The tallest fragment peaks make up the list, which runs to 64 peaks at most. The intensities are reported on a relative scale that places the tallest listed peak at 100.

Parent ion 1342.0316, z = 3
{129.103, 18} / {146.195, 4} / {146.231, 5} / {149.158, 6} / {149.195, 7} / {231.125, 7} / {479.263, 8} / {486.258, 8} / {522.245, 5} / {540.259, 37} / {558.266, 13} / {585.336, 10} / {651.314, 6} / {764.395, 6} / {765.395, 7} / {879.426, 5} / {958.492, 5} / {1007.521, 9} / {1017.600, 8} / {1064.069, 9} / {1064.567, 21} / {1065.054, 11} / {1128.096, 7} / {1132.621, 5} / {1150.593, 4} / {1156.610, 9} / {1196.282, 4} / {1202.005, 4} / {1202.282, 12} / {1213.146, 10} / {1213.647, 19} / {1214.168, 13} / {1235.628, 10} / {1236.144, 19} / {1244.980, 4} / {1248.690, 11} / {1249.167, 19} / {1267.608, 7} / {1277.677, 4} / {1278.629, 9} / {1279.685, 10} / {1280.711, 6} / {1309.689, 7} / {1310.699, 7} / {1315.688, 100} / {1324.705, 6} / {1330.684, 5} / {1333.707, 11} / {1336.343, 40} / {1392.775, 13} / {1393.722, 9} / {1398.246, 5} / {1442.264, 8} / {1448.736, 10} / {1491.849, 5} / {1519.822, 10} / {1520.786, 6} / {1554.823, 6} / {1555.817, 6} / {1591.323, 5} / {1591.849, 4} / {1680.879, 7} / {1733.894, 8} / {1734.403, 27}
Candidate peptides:
* EYKHPAGLMDVLSIPEMDETYLVLFDESGRISLKK (60%)
* other (40%)
Peak assignments:
- 1017.600: y9
- 1132.621: y10
- 1279.685: y11
- 1392.775: y12
- 1491.849: y13
- 1235.628: y21^2+
- 1733.894: y31^2+
- 558.266: b4
- 129.103: y1-H2O
- 1555.817: y27-H2O^2+
- 540.259: b4-H2O
- 879.426: b8-NH3
- 1336.343: prec-NH3^3+
- 1734.403: y31^2+ M+1

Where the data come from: Species listed for the study: Nitratidesulfovibrio vulgaris str. Hildenborough and Methanococcus maripaludis S2. Experimental condition: treatment: monoculture; material: whole cells; medium: CCMA medium, anaerobic, 37 °C; time: stationary phase. Proteolysis: trypsin. Instrument used: Orbitrap Exploris 480. Fragmentation used: HCD.